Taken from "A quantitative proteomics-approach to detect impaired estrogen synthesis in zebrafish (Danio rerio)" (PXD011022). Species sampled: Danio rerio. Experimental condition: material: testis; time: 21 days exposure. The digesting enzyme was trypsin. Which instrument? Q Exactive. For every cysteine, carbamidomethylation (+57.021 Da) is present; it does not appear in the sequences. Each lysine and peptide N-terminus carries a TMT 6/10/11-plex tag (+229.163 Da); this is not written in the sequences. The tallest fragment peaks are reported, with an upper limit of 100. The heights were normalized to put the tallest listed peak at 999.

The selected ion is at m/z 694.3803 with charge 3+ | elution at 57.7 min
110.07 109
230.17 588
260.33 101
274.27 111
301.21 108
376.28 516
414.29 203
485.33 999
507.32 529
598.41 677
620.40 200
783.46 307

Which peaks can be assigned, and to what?
mz,ion
230.17,whole tag
301.21,b1
376.28,y1
414.29,b2
485.33,b3
507.32,y2
598.41,b4
620.40,y3
783.46,y4

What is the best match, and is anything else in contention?
1. ALAIPGSSENEYIMK, probability 99%

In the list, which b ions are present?
b1, b2, b3 and b4.